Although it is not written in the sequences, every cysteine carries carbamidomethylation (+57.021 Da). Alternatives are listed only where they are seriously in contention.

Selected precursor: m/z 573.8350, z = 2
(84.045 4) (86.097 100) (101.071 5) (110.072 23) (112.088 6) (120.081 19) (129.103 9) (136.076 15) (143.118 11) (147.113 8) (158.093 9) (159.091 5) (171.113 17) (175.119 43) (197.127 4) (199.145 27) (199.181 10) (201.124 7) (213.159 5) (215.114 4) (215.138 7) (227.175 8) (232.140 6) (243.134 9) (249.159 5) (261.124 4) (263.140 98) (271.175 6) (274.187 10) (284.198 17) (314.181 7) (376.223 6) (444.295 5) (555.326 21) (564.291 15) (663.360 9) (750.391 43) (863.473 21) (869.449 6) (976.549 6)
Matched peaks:
86.097 → L/I immonium
175.119 → y_1
750.391 → y_6
863.473 → y_7
120.081 → F immonium
171.113 → b_2
284.198 → b_3
564.291 → y_4
143.118 → a_2
199.181 → int LL-28
158.093 → y_1-17
663.360 → y_5
227.175 → int LL
201.124 → int LS
112.088 → R-17 immonium
101.071 → Q immonium
84.045 → Q-17 immonium
Likeliest peptide: GLLLSVFQNR
Conf.: 0.99
Competing matches: none close
Mods: none | Precursor error: -0.2 ppm | Cleavages seen: 6 of 9 | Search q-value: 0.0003 | Protein match: Oxidoreductase YdgJ (ydgJ, A0ABY3Z647) | Position in protein: 123-132 | Precursor neutral mass: 1145.655 Da | Order not fixed by the main ion series: G1-L2, F7-N9

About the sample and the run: Organism(s): Streptomyces rimosus subsp. rimosus. Sample conditions: material: cells. The digestion used trypsin. Run on Q Exactive HF. Fragments with a clear isotope pattern were recalculated as singly charged ions.